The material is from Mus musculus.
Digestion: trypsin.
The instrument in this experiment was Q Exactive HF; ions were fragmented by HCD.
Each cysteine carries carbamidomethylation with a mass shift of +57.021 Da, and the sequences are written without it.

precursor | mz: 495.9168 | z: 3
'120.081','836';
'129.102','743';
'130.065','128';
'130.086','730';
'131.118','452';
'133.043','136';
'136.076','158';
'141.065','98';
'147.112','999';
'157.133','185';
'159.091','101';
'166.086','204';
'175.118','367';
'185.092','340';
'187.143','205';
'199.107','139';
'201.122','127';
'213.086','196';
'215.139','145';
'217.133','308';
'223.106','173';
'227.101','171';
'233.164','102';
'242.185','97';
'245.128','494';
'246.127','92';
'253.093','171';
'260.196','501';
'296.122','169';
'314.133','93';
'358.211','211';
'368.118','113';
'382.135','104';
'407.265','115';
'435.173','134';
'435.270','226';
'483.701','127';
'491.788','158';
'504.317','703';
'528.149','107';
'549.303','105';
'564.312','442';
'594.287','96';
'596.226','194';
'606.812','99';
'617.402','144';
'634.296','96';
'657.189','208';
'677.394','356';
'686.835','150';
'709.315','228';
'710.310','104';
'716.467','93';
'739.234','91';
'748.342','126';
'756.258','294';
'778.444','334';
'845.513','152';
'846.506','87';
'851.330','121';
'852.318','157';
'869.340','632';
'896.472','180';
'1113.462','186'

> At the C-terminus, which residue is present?
Lysine [K].

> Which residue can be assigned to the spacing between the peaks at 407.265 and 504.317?
Taking the difference yields 97.052, in agreement with proline (P), residue mass 97.053.

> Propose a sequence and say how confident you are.
LCN[Deamidated]DHEVLPFIK [almost certain]

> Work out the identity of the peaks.
147.112: y1, 120.081: immonium F, 129.102: y1-H2O, 130.086: y1-NH3, 504.317: y4, 869.340: b7, 260.196: y2, 358.211: internal LPF, 491.788: y8++, 852.318: b7-NH3, 845.513: y7, 686.835: y11++, 617.402: y5, 133.043: immonium C(cam), 435.173: b7++, 851.330: b7-H2O, 407.265: y3, 368.118: internal N[Deamidated]DH, 528.149: internal CN[Deamidated]DH, 549.303: y9++, 382.135: internal DHE, 606.812: y10++, 242.185: y2-H2O, 716.467: y6, 246.127: a2

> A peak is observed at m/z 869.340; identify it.
m/z 869.340, ion b7, the first 7 residues (LCNDHEV), charge 1+.

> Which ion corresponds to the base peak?
The m/z 147.112 peak is y1, meaning the last residue (K), charge 1+.

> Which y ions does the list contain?
y1, y2, y3, y4, y5, y6, y7, y8, y9, y10 and y11.